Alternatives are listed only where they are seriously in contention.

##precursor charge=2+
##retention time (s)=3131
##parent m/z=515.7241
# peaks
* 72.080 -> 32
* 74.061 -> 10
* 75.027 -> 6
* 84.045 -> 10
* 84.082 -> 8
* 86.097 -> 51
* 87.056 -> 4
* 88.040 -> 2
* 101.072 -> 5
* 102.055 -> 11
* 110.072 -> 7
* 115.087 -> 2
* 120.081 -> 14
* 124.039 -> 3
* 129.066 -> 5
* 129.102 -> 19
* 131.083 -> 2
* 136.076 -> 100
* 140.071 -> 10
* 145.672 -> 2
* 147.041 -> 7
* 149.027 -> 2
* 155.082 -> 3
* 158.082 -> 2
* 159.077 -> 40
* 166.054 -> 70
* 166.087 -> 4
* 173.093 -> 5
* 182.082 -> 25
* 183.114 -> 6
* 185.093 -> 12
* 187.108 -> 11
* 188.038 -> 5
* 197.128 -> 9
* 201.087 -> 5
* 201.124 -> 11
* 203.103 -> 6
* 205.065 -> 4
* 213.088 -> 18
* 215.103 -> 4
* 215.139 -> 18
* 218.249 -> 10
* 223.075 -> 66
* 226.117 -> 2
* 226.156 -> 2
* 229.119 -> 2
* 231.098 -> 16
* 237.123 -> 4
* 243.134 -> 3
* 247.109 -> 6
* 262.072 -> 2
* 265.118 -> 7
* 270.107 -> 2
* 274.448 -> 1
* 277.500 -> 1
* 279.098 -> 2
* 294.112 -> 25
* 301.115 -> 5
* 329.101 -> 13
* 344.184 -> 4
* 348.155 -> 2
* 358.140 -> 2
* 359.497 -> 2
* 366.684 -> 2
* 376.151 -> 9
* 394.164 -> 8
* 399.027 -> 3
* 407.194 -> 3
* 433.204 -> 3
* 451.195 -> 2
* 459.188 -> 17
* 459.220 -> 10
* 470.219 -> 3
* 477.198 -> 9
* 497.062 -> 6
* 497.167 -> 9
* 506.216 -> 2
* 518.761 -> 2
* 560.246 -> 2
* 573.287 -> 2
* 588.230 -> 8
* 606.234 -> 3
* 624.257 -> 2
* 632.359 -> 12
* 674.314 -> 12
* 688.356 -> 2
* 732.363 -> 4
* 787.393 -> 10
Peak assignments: 74.06 is T immonium, 84.05 is E-H2O immonium, 86.10 is L/I immonium, 101.07 is int AG-CO, 102.06 is a1, 129.07 is int AG, 136.08 is Y immonium, 159.08 is y2-CH4SO, 166.05 is y1, 203.10 is a2, 205.07 is y2-H2O, 213.09 is b2-H2O, 215.14 is int EI-CO, 223.08 is y2, 231.10 is b2, 237.12 is int TY-CO, 243.13 is int EI, 247.11 is int TY-H2O, 265.12 is int TY, 294.11 is y3, 344.18 is int TEI, 376.15 is b3-H2O, 394.16 is b3, 407.19 is y4, 477.20 is b4-H2O, 573.29 is y6-CH4SO, 624.26 is b5
Proposed peptide: ETYTEIAGM(+15.99)
Assignment confidence: very strong, 99%
Modifications: oxidation on M9 | Mass error: +1.1 ppm | Bond coverage: 6 of 8 | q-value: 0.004 | Neutral mass: 1029.434 Da | Order taken from the database: E1-T2, T4-E5

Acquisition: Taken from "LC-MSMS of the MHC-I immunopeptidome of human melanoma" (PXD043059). Sample organism: Homo sapiens. Conditions of this sample: extract: MHC class I immunoprecipitated peptides. Digestion enzyme: none used. The instrument used was orbitrap.